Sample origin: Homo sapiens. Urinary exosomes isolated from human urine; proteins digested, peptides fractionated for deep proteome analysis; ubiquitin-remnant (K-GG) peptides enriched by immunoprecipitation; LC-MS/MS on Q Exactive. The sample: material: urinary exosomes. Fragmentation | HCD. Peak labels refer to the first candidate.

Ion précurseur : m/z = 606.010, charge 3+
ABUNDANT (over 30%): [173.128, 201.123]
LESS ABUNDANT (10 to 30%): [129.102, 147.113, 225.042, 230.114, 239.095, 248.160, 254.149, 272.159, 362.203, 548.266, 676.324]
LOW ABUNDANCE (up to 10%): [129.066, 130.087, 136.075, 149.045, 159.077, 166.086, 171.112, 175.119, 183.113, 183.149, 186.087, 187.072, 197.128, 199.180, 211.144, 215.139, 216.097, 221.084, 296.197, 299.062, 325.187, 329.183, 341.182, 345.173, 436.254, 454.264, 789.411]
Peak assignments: 147.11 y1 +K, 248.16 y2 +T, 362.20 y3 +N, 548.27 y5 +GE, 676.32 y7 +GA, 789.41 y8 +L, 201.12 b2 +SI, 272.16 b3 +A, 129.10 y1-H2O, 130.09 y1-NH3, 345.17 y3-NH3, 183.11 b2-H2O, 254.15 b3-H2O, 341.18 b4-H2O, 454.26 b5-H2O, 173.13 a2, 129.07 int GA, 159.08 int AS, 171.11 int LG, 186.09 int GAG, 187.07 int GE, 197.13 int LT-H2O, 215.14 int LT, 216.10 int NT, 230.11 int TQ, 329.18 int TQV
Possible sequences:
1. SIASLLTQVLLGAGENTK at M+1 | highly likely
Mods: none
Protein: Plasma protease C1 inhibitor (SERPING1, P05155)
Organism: Homo sapiens
Neutral mass: 1815.008 Da (M+1 peak)
Order taken from the database: S1-I2, S4-L10, G12-A13, G14-E15